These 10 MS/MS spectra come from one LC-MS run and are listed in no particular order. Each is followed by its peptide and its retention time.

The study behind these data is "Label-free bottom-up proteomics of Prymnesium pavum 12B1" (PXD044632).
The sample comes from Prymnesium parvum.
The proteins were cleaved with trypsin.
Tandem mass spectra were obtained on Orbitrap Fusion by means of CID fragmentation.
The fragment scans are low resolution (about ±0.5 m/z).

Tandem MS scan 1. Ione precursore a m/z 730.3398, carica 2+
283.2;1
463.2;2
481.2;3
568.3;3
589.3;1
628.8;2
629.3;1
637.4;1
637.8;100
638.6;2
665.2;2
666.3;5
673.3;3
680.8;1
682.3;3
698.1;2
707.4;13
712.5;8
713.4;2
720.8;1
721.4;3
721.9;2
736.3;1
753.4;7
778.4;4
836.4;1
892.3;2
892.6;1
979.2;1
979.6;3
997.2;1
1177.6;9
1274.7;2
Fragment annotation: 707.4 is y6; 778.4 is y7; 1177.6 is y11; 1274.7 is y12; 637.8 is y12++; 673.3 is y13++; 283.2 is b4; 481.2 is b6; 568.3 is b7; 682.3 is b8; 753.4 is b9; 721.4 is p-H2O++
Proposed sequence: GGAPPTSNAPFSNDK (confidence 99%)
Eluted at 40.3 min

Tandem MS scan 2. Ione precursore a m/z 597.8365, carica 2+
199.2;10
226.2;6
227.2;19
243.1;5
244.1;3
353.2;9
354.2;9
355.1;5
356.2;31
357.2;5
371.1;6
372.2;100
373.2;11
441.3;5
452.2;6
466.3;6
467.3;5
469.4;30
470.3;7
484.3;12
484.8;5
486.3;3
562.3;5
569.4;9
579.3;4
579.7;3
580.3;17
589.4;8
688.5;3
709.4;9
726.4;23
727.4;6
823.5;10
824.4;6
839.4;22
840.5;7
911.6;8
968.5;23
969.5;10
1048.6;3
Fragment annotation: 372.2 is y4; 726.4 is y7; 839.4 is y8; 968.5 is y9; 484.8 is y9++; 227.2 is b2; 356.2 is b3; 469.4 is b4; 823.5 is b7; 1048.6 is b10; 484.3 is y5-NH3; 709.4 is y7-NH3; 579.3 is b5-H2O; 199.2 is a2; 441.3 is a4; 569.4 is a5; 580.3 is b5-NH3 or y6-H2O; 357.2 is b3 iso1; 373.2 is y4 iso1; 470.3 is b4 iso1; 727.4 is y7 iso1; 824.4 is b7 iso1; 840.5 is y8 iso1; 969.5 is y9 iso1
Proposed sequence: ILELQPEPGAK (confidence 99%)
Eluted at 58.3 min

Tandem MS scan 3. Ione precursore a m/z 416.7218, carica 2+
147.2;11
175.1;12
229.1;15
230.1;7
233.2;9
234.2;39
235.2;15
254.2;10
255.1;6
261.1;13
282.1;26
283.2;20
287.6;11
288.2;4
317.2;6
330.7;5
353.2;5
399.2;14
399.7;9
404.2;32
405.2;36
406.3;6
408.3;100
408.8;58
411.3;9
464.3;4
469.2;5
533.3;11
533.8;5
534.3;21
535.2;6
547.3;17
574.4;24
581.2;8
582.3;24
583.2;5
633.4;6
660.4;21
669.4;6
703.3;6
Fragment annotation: 147.2 is y1; 234.2 is y2; 404.2 is y4; 533.3 is y5; 703.3 is y7; 282.1 is b3-H2O; 411.3 is b4-H2O; 581.2 is b6-H2O
Proposed sequence: EAVEGLSK (confidence 99%)
Eluted at 23.4 min

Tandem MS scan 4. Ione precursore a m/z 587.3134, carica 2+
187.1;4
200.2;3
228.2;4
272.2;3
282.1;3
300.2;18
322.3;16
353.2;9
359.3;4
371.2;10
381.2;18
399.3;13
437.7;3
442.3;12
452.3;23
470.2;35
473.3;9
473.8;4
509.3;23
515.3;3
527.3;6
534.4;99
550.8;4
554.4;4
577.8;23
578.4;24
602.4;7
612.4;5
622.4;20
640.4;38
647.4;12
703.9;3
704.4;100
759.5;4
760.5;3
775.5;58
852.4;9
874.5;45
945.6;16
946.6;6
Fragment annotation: 322.3 is y2; 534.4 is y4; 647.4 is y5; 704.4 is y6; 775.5 is y7; 874.5 is y8; 437.7 is y8++; 187.1 is b2; 300.2 is b3; 399.3 is b4; 470.2 is b5; 527.3 is b6; 640.4 is b7; 852.4 is b9; 282.1 is b3-H2O; 381.2 is b4-H2O; 452.3 is b5-H2O; 509.3 is b6-H2O; 622.4 is b7-H2O; 272.2 is a3; 371.2 is a4; 442.3 is a5; 612.4 is a7; 578.4 is p-H2O++
Proposed sequence: EGIVAGLPDFR (confidence 99%)
Eluted at 91.9 min

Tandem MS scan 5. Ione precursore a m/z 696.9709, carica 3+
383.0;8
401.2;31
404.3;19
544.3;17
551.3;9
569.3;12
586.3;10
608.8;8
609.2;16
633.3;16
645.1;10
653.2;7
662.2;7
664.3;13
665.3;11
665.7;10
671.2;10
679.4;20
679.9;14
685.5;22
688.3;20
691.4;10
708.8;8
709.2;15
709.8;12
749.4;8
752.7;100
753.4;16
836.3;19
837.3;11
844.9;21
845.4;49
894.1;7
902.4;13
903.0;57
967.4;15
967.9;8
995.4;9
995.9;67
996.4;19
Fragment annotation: 404.3 is y4; 749.4 is y7; 836.3 is y8; 544.3 is y10++; 609.2 is y11++; 665.7 is y12++; 709.2 is y13++; 752.7 is y14++; 844.9 is y16++; 902.4 is y17++; 967.4 is y18++; 995.9 is y19++; 664.3 is y19+++; 401.2 is b4; 586.3 is b6; 671.2 is b13++; 383.0 is b4-H2O; 569.3 is b6-NH3; 691.4 is p-H2O+++; 837.3 is y8 iso1
Proposed sequence: VGEDGQSSLENHSSEEGATR (confidence 99%)
Eluted at 30.7 min

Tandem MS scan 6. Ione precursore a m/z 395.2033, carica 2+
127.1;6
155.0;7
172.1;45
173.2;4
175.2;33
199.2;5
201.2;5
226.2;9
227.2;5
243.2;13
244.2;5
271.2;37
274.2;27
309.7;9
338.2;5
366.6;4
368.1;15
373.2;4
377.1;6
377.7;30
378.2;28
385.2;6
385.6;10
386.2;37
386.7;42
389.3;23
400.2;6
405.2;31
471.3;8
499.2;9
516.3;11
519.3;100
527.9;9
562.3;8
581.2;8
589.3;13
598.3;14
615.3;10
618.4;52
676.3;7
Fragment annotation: 175.2 is y1; 274.2 is y2; 405.2 is y3; 519.3 is y4; 618.4 is y5; 309.7 is y5++; 366.6 is y6++; 172.1 is b2; 271.2 is b3; 385.2 is b4; 516.3 is b5; 615.3 is b6; 155.0 is b2-NH3; 368.1 is b4-NH3; 499.2 is b5-NH3; 598.3 is b6-NH3; 243.2 is a3; 386.7 is p-H2O++
Proposed sequence: GNVNMVR (confidence 99%)
Eluted at 17.8 min

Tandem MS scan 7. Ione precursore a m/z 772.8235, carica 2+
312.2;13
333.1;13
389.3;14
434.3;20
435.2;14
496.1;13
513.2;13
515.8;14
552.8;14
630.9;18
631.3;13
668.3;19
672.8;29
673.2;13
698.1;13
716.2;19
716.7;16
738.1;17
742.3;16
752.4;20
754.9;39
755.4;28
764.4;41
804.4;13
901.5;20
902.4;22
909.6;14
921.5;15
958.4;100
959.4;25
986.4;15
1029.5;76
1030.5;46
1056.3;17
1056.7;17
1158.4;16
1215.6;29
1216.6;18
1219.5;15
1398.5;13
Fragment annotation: 333.1 is y2; 434.3 is y3; 901.5 is y6; 958.4 is y7; 1029.5 is y8; 1158.4 is y9; 1215.6 is y10; 672.8 is y11++; 804.4 is b8; 1398.5 is b12; 312.2 is b3-H2O; 959.4 is y7 iso1; 1030.5 is y8 iso1; 1216.6 is y10 iso1
Proposed sequence: ISEGEAGC(cam)C(cam)FTWK (confidence 99%)
Eluted at 74.5 min

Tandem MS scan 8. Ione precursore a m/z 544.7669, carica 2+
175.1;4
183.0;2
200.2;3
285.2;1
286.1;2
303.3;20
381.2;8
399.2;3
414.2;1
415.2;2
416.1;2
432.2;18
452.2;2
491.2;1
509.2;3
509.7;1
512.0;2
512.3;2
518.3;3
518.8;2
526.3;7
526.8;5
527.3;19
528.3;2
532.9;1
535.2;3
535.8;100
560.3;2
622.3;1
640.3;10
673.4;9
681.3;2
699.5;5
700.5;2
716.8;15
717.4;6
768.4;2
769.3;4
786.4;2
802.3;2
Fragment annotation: 175.1 is y1; 303.3 is y2; 432.2 is y3; 673.4 is y5; 802.3 is y6; 416.1 is b4; 786.4 is b7; 399.2 is b4-NH3; 526.3 is b5-H2O; 640.3 is b6-NH3; 769.3 is b7-NH3; 527.3 is y4-H2O or b5-NH3; 535.8 is p-H2O++
Proposed sequence: QGTEQLEQR (confidence 99%)
Eluted at 18.7 min

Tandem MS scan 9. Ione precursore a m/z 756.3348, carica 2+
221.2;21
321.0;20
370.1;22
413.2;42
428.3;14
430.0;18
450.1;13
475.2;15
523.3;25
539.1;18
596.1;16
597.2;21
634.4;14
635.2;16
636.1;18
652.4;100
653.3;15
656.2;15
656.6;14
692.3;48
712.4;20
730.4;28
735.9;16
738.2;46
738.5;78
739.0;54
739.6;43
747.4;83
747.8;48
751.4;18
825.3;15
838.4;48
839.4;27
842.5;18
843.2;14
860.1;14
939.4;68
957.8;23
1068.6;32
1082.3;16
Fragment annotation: 523.3 is y5; 652.4 is y6; 751.4 is y7; 838.4 is y8; 939.4 is y9; 1068.6 is y10; 635.2 is y6-NH3; 656.2 is b6-H2O; 842.5 is b8-H2O; 747.4 is p-H2O++; 653.3 is y6 iso1; 839.4 is y8 iso1
Proposed sequence: ANEEETSVETTSSK (confidence 99%)
Eluted at 22.1 min

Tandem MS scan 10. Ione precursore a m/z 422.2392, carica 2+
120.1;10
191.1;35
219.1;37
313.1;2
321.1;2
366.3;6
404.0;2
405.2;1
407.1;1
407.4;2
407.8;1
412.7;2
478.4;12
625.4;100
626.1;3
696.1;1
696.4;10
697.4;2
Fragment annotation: 407.4 is y3; 478.4 is y4; 625.4 is y5; 696.4 is y6; 219.1 is b2; 366.3 is b3; 697.4 is b6; 191.1 is a2
Proposed sequence: FAFAFLK (confidence 99%)
Eluted at 100.1 min